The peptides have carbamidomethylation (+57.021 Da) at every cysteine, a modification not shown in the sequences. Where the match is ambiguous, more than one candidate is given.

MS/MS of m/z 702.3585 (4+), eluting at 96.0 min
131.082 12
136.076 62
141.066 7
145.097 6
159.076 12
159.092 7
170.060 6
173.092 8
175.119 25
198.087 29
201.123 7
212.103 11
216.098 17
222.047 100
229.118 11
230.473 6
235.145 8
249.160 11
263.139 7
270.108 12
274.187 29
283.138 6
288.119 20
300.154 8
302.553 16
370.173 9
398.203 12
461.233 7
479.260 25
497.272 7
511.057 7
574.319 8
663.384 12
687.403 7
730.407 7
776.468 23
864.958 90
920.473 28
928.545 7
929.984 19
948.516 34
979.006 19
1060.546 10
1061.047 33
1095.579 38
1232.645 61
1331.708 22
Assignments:
  175.119 y1
  274.187 y2
  663.384 y5
  776.468 y6
  948.516 y8
  1095.579 y9
  1232.645 y10
  1331.708 y11
  730.407 y12^2
  864.958 y15^2
  979.006 y17^2
  1060.546 y18^2
  159.076 b2
  216.098 b3
  920.473 y16-H2O^2
  141.066 b2-H2O
  198.087 b3-H2O
  370.173 b5-H2O
  131.082 a2
  145.097 AT-CO internal
  173.092 AT internal
  201.123 DL-CO internal
  229.118 DL internal
  235.145 YV-CO internal
  263.139 YV internal
  270.108 PGD internal
  288.119 TAD internal
  300.154 ADL internal
  398.203 PGDK internal
  497.272 PGDKV internal
  136.076 Imm-Y
Proposed peptides:
- ASGATADLYVEPGDKVHFGDLFLEVR: 99%
Modified residues: none; Formula: C127H192N32O40; Explained intensity: 70%; Bonds covered: 14 of 25; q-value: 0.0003; Protein match: persulfide dioxygenase (KK1_029395, A0A151S287); Taxon: Cajanus cajan

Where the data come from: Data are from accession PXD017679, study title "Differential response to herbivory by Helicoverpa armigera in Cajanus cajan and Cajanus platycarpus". The analysed material came from Cajanus cajan. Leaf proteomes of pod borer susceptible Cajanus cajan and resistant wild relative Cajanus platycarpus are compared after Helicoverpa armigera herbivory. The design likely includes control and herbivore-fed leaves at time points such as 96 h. Protein cleavage by trypsin. Spectra were acquired on Q Exactive HF.